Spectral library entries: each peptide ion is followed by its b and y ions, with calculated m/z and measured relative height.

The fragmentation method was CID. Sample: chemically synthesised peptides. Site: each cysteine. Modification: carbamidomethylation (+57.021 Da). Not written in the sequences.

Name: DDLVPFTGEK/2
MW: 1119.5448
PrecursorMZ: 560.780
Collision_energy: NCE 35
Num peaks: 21
231.061 3 b(2)
276.155 1 y(2)
291.150 1 y(5)^2
333.177 1 y(3)
339.676 1 y(6)^2
344.145 19 b(3)
389.211 1 y(7)^2
434.225 1 y(4)
443.214 55 b(4)
445.753 1 y(8)^2
503.266 1 y(9)^2
540.266 1 b(5)
581.293 1 y(5)
678.346 100 y(6)
687.335 1 b(6)
777.414 13 y(7)
788.383 1 b(7)
845.404 1 b(8)
890.498 3 y(8)
974.447 1 b(9)
1005.525 1 y(9)

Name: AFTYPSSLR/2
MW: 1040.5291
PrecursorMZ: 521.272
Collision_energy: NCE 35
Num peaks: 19
175.119 1 y(1)
219.113 16 b(2)
280.164 4 y(5)^2
288.203 1 y(2)
320.160 17 b(3)
361.695 1 y(6)^2
375.235 1 y(3)
412.219 11 y(7)^2
462.267 3 y(4)
483.224 20 b(4)
485.753 3 y(8)^2
559.320 100 y(5)
580.277 2 b(5)
667.309 1 b(6)
722.383 28 y(6)
754.341 1 b(7)
823.431 62 y(7)
867.425 1 b(8)
970.499 1 y(8)

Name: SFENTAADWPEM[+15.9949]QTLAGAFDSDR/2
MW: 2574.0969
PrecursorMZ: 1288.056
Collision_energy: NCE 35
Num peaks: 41
377.178 3 y(3)
478.193 1 b(4)
492.205 5 y(4)
579.241 2 b(5)
639.273 12 y(5)
650.278 2 b(6)
664.301 1 y(12)^2
710.310 4 y(6)
721.315 2 b(7)
767.332 28 y(7)
777.349 1 y(14)^2
836.342 9 b(8)
838.369 34 y(8)
870.388 3 y(15)^2
927.902 1 y(16)^2
951.453 13 y(9)
963.420 1 y(17)^2
998.939 1 y(18)^2
1022.421 19 b(9)
1049.463 3 y(19)^2
1052.501 12 y(10)
1106.484 5 y(20)^2
1119.474 2 b(10)
1171.005 4 y(21)^2
1180.559 7 y(11)
1244.540 6 y(22)^2
1248.517 4 b(11)
1327.595 8 y(12)
1395.552 2 b(12)
1456.637 4 y(13)
1523.611 5 b(13)
1553.690 100 y(14)
1624.658 3 b(14)
1737.742 8 b(15)
1739.769 33 y(15)
1808.780 8 b(16)
1854.796 13 y(16)
1865.801 1 b(17)
1925.833 10 y(17)
1936.838 4 b(18)
1996.870 4 y(18)

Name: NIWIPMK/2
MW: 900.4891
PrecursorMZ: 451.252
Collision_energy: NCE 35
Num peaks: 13
147.113 1 y(1)
228.134 25 b(2)
278.153 1 y(2)
337.688 1 y(5)^2
375.206 7 y(3)
394.230 3 y(6)^2
414.214 5 b(3)
488.290 6 y(4)
527.298 4 b(4)
624.350 1 b(5)
674.369 100 y(5)
755.391 1 b(6)
787.453 1 y(6)

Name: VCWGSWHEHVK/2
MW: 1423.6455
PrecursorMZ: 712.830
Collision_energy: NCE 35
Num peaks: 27
246.181 5 y(2)
260.106 18 b(2)
325.174 1 y(5)^2
383.240 17 y(3)
418.214 2 y(6)^2
446.186 6 b(3)
457.192 7 b(7)^2
461.730 4 y(7)^2
490.241 4 y(8)^2
503.207 7 b(4)
512.283 22 y(4)
583.281 100 y(9)^2
590.239 29 b(5)
590.243 29 b(9)^2
639.777 52 b(10)^2
649.342 43 y(5)
663.296 67 y(10)^2
776.318 4 b(6)
835.421 22 y(6)
913.377 19 b(7)
922.453 20 y(7)
979.474 63 y(8)
1042.420 20 b(8)
1165.554 86 y(9)
1179.479 22 b(9)
1278.547 25 b(10)
1325.584 1 y(10)

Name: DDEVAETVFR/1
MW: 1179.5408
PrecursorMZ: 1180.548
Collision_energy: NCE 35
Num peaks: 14
360.104 1 b(3)
421.256 1 y(3)
459.172 2 b(4)
522.303 16 y(4)
530.209 2 b(5)
651.346 2 y(5)
659.252 1 b(6)
722.383 2 y(6)
760.300 1 b(7)
821.452 24 y(7)
859.368 1 b(8)
950.494 100 y(8)
1006.436 1 b(9)
1065.521 77 y(9)

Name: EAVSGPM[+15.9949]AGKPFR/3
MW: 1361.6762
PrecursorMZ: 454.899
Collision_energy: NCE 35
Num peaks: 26
161.597 1 y(2)^2
175.119 1 y(1)
201.087 1 b(2)
210.124 1 y(3)^2
274.171 1 y(4)^2
300.155 1 b(3)
302.682 1 y(5)^2
322.187 1 y(2)
338.200 2 y(6)^2
387.187 1 b(4)
419.240 3 y(3)
444.209 1 b(5)
460.245 10 y(8)^2
472.729 1 b(10)^2
488.755 57 y(9)^2
532.271 100 y(10)^2
541.262 1 b(6)
547.335 1 y(4)
581.805 7 y(11)^2
604.357 1 y(5)
617.324 1 y(12)^2
675.394 1 y(6)
688.297 1 b(7)
759.334 1 b(8)
822.429 1 y(7)
919.482 1 y(8)

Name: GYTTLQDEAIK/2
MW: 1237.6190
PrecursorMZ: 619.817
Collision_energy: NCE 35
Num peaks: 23
221.092 5 b(2)
260.197 5 y(2)
288.155 1 y(5)^2
322.140 16 b(3)
331.234 9 y(3)
408.727 2 y(7)^2
423.187 4 b(4)
459.251 2 y(8)^2
460.277 13 y(4)
509.774 2 y(9)^2
536.271 28 b(5)
575.304 34 y(5)
591.306 1 y(10)^2
664.330 12 b(6)
703.362 100 y(6)
779.357 5 b(7)
816.446 46 y(7)
908.400 7 b(8)
917.494 51 y(8)
979.437 9 b(9)
1018.542 34 y(9)
1092.521 44 b(10)
1181.605 1 y(10)

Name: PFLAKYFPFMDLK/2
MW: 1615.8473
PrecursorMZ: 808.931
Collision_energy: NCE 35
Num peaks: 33
245.128 15 b(2)
260.197 11 y(2)
358.213 34 b(3)
375.224 5 y(3)
429.250 26 b(4)
434.242 1 b(7)^2
449.231 1 y(7)^2
482.768 1 b(8)^2
506.264 3 y(4)
556.302 2 b(9)^2
557.345 21 b(5)
594.810 3 y(9)^2
621.823 2 b(10)^2
630.328 4 y(10)^2
653.333 4 y(5)
679.336 19 b(11)^2
686.870 30 y(11)^2
720.408 23 b(6)
735.878 5 b(12)^2
750.385 52 y(6)
760.405 13 y(12)^2
867.476 32 b(7)
897.454 51 y(7)
964.529 2 b(8)
1060.517 100 y(8)
1111.598 3 b(9)
1188.612 34 y(9)
1242.638 9 b(10)
1259.649 28 y(10)
1357.665 35 b(11)
1372.733 8 y(11)
1470.749 8 b(12)
1519.802 1 y(12)

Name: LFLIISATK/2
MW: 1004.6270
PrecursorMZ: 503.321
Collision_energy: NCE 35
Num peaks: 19
147.113 1 y(1)
248.160 1 y(2)
260.160 1 y(5)^2
261.160 41 b(2)
316.703 1 y(6)^2
319.198 4 y(3)
373.245 4 y(7)^2
374.244 19 b(3)
406.230 12 y(4)
446.779 3 y(8)^2
487.328 16 b(4)
519.314 26 y(5)
600.412 8 b(5)
632.398 33 y(6)
687.444 2 b(6)
745.482 100 y(7)
758.481 1 b(7)
859.529 2 b(8)
892.550 4 y(8)

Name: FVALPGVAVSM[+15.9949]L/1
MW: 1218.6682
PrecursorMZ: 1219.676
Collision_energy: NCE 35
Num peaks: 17
366.169 1 y(3)
431.265 1 b(4)
465.238 1 y(4)
528.318 1 b(5)
536.275 2 y(5)
585.340 1 b(6)
635.343 1 y(6)
684.408 10 b(7)
692.365 1 y(7)
755.445 12 b(8)
789.417 100 y(8)
854.513 26 b(9)
902.502 26 y(9)
941.545 7 b(10)
973.539 8 y(10)
1072.607 1 y(11)
1088.581 17 b(11)

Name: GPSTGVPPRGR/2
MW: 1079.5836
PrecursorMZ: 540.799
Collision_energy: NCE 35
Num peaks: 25
155.081 2 b(2)
175.119 5 y(1)
232.140 6 y(2)
242.114 4 b(3)
291.677 15 y(5)^2
341.211 8 y(6)^2
343.161 3 b(4)
369.722 8 y(7)^2
388.242 3 y(3)
400.183 9 b(5)
420.246 19 y(8)^2
425.233 4 b(9)^2
453.743 4 b(10)^2
463.762 34 y(9)^2
485.294 14 y(4)
499.251 18 b(6)
512.288 16 y(10)^2
582.347 100 y(5)
596.304 4 b(7)
681.415 9 y(6)
738.437 11 y(7)
839.485 3 y(8)
849.458 5 b(9)
906.479 12 b(10)
926.517 4 y(9)

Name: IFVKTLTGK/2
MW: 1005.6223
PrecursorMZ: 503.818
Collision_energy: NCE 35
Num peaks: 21
147.113 1 y(1)
204.134 4 y(2)
261.160 40 b(2)
295.189 1 b(5)^2
305.182 7 y(3)
324.208 2 y(6)^2
360.228 5 b(3)
373.742 18 y(7)^2
402.255 1 b(7)^2
418.266 5 y(4)
430.766 1 b(8)^2
447.276 74 y(8)^2
488.323 2 b(4)
519.314 29 y(5)
589.371 3 b(5)
647.409 45 y(6)
702.455 4 b(6)
746.477 100 y(7)
803.503 4 b(7)
860.524 3 b(8)
893.545 11 y(8)

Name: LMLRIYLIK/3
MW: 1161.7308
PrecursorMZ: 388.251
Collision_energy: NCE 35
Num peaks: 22
147.113 2 y(1)
187.144 1 y(3)^2
245.132 9 b(2)
257.662 1 b(4)^2
260.197 1 y(2)
268.676 1 y(4)^2
314.204 1 b(5)^2
325.218 1 y(5)^2
358.216 1 b(3)
373.281 5 y(3)
395.736 1 b(6)^2
403.268 3 y(6)^2
452.278 1 b(7)^2
459.810 100 y(7)^2
508.820 1 b(8)^2
514.317 1 b(4)
525.331 42 y(8)^2
536.344 1 y(4)
627.401 1 b(5)
649.428 1 y(5)
790.464 1 b(6)
903.548 1 b(7)